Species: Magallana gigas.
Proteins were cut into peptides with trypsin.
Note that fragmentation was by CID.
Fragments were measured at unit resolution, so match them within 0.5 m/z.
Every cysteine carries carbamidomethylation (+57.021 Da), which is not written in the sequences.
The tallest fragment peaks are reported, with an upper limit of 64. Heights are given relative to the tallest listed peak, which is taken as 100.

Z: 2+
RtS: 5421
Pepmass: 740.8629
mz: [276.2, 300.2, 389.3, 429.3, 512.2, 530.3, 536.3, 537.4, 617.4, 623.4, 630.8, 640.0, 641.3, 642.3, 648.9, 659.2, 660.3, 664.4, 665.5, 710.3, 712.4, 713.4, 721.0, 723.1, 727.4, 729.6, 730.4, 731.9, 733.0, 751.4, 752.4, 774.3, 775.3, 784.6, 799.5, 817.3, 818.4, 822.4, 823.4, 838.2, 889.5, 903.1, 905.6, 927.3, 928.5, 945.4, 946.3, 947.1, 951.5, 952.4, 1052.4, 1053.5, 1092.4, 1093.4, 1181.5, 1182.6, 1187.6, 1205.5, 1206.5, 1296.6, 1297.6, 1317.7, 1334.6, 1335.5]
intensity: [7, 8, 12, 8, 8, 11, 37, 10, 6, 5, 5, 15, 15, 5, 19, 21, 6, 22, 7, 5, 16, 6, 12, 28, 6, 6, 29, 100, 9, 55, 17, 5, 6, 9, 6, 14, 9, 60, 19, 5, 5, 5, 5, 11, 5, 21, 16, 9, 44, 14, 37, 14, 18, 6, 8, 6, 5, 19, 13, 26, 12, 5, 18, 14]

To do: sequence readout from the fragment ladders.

The 2+ precursor ion, m/z 740.8629, has neutral mass 1479.711 Da.

y series, reading in from the C-terminus, initial value water plus a proton (19.018):
y2 276.2: +257.2 = a mass that would fit A + W, or C(+57.02) + P, or E + K/Q, or R + T
y3 389.3: +113.1 = L/I
y4 536.3: +147.0 = F
y5 664.4: +128.1 = K/Q
y6 751.4: +87.0 = S
y7 822.4: +71.0 = A
y8 951.5: +129.1 = E
y9 1052.4: +100.9 = T
y10 1181.5: +129.1 = E
y11 1296.6: +115.1 = D
Subtract the last y ion from the whole peptide (MH+): 184.1 = a mass that would fit A + L/I, or P + S

b series, N-terminal end first, starting from the mass of a proton (1.007):
b? 300.2: +299.2 = a mass that would fit L/I + W
b? 429.3: +129.1 = E
b? 530.3: +101.0 = T
b? 659.2: +128.9 = E
b? 730.4: +71.2 = A
b? 817.3: +86.9 = S
b? 945.4: +128.1 = K/Q
b? 1092.4: +147.0 = F
b? 1205.5: +113.1 = L/I
b? 1334.6: +129.1 = E
Remainder from the last b ion to MH+ minus water: 128.1 = K/Q

Sequence with mass gaps: {184.1}DETEAS(K/Q)FLE(K/Q). L = Leu or Ile.

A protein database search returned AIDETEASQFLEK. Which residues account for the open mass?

AI accounts for the 184.1 gap (calc. 184.121).
Total: 1479.709 Da calculated, 1479.711 Da from the precursor.

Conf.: almost certain
Peak identities:
y2 276.2
y3 389.3
y4 536.3
y5 664.4
y6 751.4
y7 822.4
y8 951.5
y9 1052.4
y10 1181.5
y11 1296.6
y11²⁺ 648.9
b3 300.2
b4 429.3
b5 530.3
b6 659.2
b7 730.4
b8 817.3
b9 945.4
b10 1092.4
b11 1205.5
b12 1334.6
b5-H2O 512.2
b6-H2O 641.3
b8-H2O 799.5
b9-H2O 927.3
b11-H2O 1187.6
b12-NH3 1317.7
p-H2O²⁺ 731.9
y4 13C 537.4
b6 13C 660.3
y5 13C 665.5
y6 13C 752.4
b8 13C 818.4
y7 13C 823.4
b9 13C 946.3
y8 13C 952.4
y9 13C 1053.5
b10 13C 1093.4
y10 13C 1182.6
b11 13C 1206.5
y11 13C 1297.6
b12 13C 1335.5